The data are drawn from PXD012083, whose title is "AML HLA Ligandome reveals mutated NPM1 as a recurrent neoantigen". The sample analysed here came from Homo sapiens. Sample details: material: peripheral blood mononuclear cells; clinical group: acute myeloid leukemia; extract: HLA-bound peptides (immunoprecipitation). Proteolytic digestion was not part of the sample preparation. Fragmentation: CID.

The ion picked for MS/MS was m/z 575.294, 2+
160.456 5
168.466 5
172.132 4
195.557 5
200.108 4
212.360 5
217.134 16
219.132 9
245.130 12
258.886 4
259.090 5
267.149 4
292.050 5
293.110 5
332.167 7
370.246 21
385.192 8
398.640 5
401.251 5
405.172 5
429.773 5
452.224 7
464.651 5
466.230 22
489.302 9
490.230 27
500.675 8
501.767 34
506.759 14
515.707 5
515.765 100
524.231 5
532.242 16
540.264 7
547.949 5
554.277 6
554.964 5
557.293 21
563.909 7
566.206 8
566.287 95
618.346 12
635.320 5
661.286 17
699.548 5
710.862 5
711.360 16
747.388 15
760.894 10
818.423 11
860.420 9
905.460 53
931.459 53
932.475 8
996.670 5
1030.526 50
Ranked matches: {"MLSAEEKAAVT": "very strong"}
Modifications: none | Formula: C48H84N12O18S | Theoretical neutral mass: 1148.5747 Da | Taxon: Bos taurus | Observed mass: 1148.573 Da
Annotation:
- a2, 217.13
- y2, 219.13
- b2, 245.13
- EE internal, 259.09
- b3, 332.17
- KAAV internal, 370.25
- b4-H2O, 385.19
- b9++, 466.23
- y5, 489.30
- b10-H2O++, 506.76
- b10++, 515.77
- b5, 532.24
- parent-H2O++, 566.29
- y6, 618.35
- b6, 661.29
- y7, 747.39
- y8, 818.42
- b8, 860.42
- y9, 905.46
- b9, 931.46
- b10, 1030.53